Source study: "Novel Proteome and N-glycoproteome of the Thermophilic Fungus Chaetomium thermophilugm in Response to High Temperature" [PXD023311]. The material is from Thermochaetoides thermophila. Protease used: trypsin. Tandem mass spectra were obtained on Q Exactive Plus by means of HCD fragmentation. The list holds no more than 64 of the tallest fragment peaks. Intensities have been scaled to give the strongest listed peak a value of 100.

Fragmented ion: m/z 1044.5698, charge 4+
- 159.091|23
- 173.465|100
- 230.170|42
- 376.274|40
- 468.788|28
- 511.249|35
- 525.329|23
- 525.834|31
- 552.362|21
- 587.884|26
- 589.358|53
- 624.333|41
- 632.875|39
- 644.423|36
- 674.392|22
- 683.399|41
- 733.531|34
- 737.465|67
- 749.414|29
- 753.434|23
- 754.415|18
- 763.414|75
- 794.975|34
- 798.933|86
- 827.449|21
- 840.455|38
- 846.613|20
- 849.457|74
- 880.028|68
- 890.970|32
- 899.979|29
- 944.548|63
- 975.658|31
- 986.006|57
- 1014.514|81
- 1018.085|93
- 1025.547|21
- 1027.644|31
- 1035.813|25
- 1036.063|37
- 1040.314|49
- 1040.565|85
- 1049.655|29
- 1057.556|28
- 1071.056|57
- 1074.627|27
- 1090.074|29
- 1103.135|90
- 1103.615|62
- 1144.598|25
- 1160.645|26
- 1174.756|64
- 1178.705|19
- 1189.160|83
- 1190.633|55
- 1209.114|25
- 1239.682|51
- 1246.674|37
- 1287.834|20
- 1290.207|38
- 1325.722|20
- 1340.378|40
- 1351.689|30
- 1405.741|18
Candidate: [TMT6plex]-K[TMT6plex]WYIQSTC[Carbamidomethyl]ATTGDGLFEGLDWLAQEIK[TMT6plex]K[TMT6plex]
Confidence in the match: 0.99
Formula: C180[13C]16H304N40[15N]4O53S; Calculated mass: 4174.2584 Da; Precursor neutral mass: 4174.250 Da
Peak identities: 376.274 y1 | 733.531 y2 | 846.613 y3 | 975.658 y4 | 552.362 y5++ | 1174.756 y6 | 587.884 y6++ | 1287.834 y7 | 644.423 y7++ | 737.465 y8++ | 794.975 y9++ | 880.028 y11++ | 944.548 y12++ | 1018.085 y13++ | 1074.627 y14++ | 1103.135 y15++ | 1160.645 y16++ | 1189.160 y17++ | 1239.682 y18++ | 1290.207 y19++ | 1325.722 y20++ | 1405.741 y21++ | 468.788 b3++ | 1049.655 b4 | 525.329 b4++ | 589.358 b5++ | 632.875 b6++ | 683.399 b7++ | 763.414 b8++ | 798.933 b9++ | 849.457 b10++ | 899.979 b11++ | 986.006 b13++ | 1014.514 b14++ | 1071.056 b15++ | 1144.598 b16++ | 1209.114 b17++ | 1351.689 b20++ | 674.392 b7-H2O++ | 754.415 b8-H2O++ | 840.455 b10-H2O++ | 890.970 b11-H2O++ | 1040.314 precursor-NH3++++ | 159.091 imm. W | 230.170 intact tag | 1040.565 precursor-NH3++++ isotope